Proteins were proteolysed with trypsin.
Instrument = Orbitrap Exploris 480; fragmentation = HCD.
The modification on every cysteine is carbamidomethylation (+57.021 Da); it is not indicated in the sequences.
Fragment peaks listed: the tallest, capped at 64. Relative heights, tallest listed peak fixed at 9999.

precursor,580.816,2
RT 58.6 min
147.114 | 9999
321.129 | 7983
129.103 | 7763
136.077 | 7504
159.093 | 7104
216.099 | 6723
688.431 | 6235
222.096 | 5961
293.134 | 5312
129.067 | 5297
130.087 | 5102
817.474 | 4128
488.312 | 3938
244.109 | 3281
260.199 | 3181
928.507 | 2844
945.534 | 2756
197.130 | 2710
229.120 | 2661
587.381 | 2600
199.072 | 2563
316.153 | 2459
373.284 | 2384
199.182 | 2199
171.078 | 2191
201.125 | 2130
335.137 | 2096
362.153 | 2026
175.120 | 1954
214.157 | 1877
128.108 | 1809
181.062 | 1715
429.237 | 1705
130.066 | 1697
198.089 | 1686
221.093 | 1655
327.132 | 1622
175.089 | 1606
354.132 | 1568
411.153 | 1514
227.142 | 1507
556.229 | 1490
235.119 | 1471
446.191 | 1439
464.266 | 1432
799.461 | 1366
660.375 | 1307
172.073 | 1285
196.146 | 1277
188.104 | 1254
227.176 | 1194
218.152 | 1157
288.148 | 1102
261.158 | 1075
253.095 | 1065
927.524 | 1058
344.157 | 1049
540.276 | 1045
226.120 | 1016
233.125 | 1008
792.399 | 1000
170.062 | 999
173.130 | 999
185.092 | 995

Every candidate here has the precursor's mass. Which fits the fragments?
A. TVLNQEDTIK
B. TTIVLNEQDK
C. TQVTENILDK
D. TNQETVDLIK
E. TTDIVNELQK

Option D, TNQETVDLIK.

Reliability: secure
Marked peaks:
147.114	y1
260.199	y2
373.284	y3
488.312	y4
587.381	y5
688.431	y6
817.474	y7
945.534	y8
216.099	b2
344.157	b3
129.103	y1-H2O
130.087	y1-NH3
799.461	y7-H2O
927.524	y8-H2O
928.507	y8-NH3
464.266	y8-H2O^2+
198.089	b2-H2O
199.072	b2-NH3
327.132	b3-NH3
188.104	a2
316.153	internal TVD
429.237	internal TVDL